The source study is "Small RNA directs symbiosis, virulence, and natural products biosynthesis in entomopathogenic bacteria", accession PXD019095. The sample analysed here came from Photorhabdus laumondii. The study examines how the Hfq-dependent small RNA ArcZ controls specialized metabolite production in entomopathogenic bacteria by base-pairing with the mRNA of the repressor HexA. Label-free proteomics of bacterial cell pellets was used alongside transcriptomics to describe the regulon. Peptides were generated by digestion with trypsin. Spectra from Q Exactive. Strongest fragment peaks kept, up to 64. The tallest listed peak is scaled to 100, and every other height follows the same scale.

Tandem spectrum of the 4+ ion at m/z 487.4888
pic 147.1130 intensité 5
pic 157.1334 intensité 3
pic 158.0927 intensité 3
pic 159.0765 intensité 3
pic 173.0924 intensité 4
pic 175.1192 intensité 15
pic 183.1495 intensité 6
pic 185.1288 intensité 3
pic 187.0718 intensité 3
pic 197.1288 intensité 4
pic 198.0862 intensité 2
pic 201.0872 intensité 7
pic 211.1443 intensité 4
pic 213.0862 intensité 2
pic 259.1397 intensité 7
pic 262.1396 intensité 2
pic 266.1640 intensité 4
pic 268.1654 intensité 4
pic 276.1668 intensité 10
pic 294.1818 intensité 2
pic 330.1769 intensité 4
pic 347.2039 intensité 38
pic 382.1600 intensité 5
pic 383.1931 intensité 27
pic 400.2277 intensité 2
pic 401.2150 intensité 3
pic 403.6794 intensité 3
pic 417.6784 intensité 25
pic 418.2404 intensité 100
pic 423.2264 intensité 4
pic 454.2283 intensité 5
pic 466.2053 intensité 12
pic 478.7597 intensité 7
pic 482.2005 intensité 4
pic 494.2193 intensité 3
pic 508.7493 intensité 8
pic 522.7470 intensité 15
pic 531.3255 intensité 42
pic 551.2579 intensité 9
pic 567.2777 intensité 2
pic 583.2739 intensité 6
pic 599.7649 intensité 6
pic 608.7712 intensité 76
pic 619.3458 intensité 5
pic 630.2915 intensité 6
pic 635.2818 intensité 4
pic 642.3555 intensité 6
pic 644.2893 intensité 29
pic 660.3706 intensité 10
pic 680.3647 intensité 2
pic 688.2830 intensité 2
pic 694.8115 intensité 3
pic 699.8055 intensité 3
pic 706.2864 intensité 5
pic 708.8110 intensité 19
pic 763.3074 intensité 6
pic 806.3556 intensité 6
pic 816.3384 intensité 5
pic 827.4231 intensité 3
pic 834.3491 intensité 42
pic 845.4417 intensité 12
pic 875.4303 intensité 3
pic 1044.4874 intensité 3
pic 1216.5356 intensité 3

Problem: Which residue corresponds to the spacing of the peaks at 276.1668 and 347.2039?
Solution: Between the peaks lies a gap of 71.0371, matching alanine (A), for which the residue mass is 71.0371.

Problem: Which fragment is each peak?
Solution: 157.1334 = int IA-28 | 158.0927 = y1-17 | 159.0765 = int GT | 173.0924 = int AT | 175.1192 = y1 | 183.1495 = int PL-28 | 185.1288 = int IA | 187.0718 = int DA | 201.0872 = int AE | 211.1443 = int PL | 259.1397 = y2-17 | 266.1640 = y5^2 | 268.1654 = int PLG | 276.1668 = y2 | 330.1769 = y3-17 | 347.2039 = y3 | 382.1600 = b8^2 | 383.1931 = int PLGD | 400.2277 = y4-18 | 401.2150 = y4-17 | 417.6784 = b9^2 | 418.2404 = y4 | 454.2283 = int PLGDA | 466.2053 = b10^2 | 482.2005 = b5 | 522.7470 = b11^2 | 531.3255 = y5 | 551.2579 = b12^2 | 583.2739 = int PLGDAE | 599.7649 = b13-18^2 | 608.7712 = b13^2 | 635.2818 = b14-18^2 | 642.3555 = y6-18 | 644.2893 = b14^2 | 660.3706 = y6 | 688.2830 = b7-18 | 699.8055 = b15-18^2 | 706.2864 = b7 | 708.8110 = b15^2 | 763.3074 = b8 | 806.3556 = a9 | 816.3384 = b9-18 | 834.3491 = b9 | 1044.4874 = b11 | 1216.5356 = b13

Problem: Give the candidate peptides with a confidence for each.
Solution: AGTHDSHGAPLGDAEIAATR
Match confidence: 0.99
Competing matches: none close

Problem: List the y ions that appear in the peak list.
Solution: y1, y2, y3, y4, y5 and y6.